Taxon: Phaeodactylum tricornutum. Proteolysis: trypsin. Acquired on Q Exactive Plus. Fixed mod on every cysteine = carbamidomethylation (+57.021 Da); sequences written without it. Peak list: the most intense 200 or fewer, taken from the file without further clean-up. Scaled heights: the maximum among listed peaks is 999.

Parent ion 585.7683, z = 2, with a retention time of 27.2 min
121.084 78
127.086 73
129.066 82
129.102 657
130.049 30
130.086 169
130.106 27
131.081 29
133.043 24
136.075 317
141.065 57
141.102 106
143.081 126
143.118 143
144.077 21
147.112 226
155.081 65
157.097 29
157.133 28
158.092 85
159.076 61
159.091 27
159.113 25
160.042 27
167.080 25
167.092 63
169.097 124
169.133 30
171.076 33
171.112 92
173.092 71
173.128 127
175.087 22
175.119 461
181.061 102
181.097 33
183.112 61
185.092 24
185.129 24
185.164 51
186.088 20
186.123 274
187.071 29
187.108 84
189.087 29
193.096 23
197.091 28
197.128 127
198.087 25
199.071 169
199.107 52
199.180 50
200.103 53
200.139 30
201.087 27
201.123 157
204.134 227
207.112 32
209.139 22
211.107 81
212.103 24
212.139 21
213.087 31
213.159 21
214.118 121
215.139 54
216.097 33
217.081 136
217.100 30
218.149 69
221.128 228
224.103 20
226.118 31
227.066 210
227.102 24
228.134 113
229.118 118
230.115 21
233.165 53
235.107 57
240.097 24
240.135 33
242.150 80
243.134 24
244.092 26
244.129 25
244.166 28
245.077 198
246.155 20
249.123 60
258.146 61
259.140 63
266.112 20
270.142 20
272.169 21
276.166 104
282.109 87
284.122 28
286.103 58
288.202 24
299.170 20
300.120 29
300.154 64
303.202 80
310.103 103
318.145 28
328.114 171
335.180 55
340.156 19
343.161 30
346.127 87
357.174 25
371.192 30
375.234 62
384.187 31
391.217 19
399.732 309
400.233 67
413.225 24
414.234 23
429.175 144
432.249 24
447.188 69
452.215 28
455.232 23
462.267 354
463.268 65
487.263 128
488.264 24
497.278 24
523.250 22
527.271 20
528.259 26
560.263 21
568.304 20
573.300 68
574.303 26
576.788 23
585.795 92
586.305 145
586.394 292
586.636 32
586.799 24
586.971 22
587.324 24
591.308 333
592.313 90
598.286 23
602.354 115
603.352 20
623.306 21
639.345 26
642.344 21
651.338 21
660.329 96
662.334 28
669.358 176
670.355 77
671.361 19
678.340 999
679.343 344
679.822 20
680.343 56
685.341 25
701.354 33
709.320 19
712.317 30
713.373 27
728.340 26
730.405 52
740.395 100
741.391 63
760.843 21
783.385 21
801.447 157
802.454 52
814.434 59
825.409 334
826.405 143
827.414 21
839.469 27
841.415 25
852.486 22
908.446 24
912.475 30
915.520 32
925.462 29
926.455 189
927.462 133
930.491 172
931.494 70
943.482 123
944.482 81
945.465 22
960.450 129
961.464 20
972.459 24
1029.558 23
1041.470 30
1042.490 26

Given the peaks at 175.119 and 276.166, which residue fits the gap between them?
Here the gap is 101.047, a match for threonine (T) with its residue mass of 101.048.

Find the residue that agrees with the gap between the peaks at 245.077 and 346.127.
Spacing 101.050 -> threonine (T), residue mass 101.048.

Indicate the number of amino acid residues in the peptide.
Its length is 10 residues.

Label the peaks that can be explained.
175.119 = y_1, 276.166 = y_2, 375.234 = y_3, 462.267 = y_4, 591.308 = y_5, 678.340 = y_6, 825.409 = y_7, 926.455 = y_8, 245.077 = b_2, 346.127 = b_3, 158.092 = y_1-17, 259.140 = y_2-17, 573.300 = y_5-18, 660.329 = y_6-18, 908.446 = y_8-18, 227.066 = b_2-18, 328.114 = b_3-18, 217.081 = a_2, 463.268 = y_4 iso1, 574.303 = y_5-18 iso1, 592.313 = y_5 iso1, 679.343 = y_6 iso1, 680.343 = y_6 iso2, 826.405 = y_7 iso1, 827.414 = y_7 iso2, 927.462 = y_8 iso1

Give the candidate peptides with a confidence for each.
1) EDTFSESVTR	firm, 99%